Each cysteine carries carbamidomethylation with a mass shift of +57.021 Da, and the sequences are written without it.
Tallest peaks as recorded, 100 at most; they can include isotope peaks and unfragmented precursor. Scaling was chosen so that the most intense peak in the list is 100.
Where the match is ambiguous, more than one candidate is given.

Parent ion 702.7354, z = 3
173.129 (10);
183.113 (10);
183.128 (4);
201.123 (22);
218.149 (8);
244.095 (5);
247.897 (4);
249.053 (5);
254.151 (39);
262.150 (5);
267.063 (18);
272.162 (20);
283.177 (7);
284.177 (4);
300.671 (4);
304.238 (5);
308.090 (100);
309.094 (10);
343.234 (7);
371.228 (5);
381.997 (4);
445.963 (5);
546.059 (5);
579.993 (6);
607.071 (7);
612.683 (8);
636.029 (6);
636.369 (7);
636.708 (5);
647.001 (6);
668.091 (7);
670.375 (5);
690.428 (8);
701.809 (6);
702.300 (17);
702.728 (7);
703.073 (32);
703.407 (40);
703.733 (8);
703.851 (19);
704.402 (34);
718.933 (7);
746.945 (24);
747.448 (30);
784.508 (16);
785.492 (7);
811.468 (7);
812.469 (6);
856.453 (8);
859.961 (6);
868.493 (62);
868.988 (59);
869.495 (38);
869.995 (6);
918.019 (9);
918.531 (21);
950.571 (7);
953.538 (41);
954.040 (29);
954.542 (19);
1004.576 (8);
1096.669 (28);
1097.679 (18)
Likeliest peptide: VTAVNEGGPGKPSKPSALVVAK
Assignment confidence: highly likely
Explained intensity: 53%
Bond coverage: 7 of 21
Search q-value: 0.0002
Observed mass: 2105.184 Da
Order taken from the database: V1-T2, G7-K11, P12-V20, A21-K22
Matched peaks: {"173.13": "a2+", "183.11": "b2-H2O+", "201.12": "b2+", "218.15": "y2+", "244.10": "internal-NE", "254.15": "b3-H2O+", "272.16": "b3+", "283.18": "internal-PGK", "343.23": "a4+", "371.23": "b4+", "636.03": "y20+++", "636.37": "y20+++ M+1", "636.71": "y20+++ M+2", "746.95": "y16++", "747.45": "y16++ M+1", "811.47": "y17++", "868.49": "y18++", "868.99": "y18++ M+1", "869.50": "y18++ M+2", "870.00": "y18++ M+3", "918.02": "y19++", "953.54": "y20++", "954.04": "y20++ M+1", "954.54": "y20++ M+2", "1096.67": "y11+", "1097.68": "y11+ M+1"}

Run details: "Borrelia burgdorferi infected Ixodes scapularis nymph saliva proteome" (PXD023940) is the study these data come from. Saliva collected into 2% pilocarpine-PBS; about 2 µg protein digested in-solution with trypsin in 2 M urea, reduced with TCEP, alkylated with iodoacetamide; nanoflow LC-MS/MS on a Q Exactive; spectral counting (NSAF). Sample conditions: organism: Ixodes scapularis; material: saliva. Digestion was done with trypsin. MS used: Q Exactive.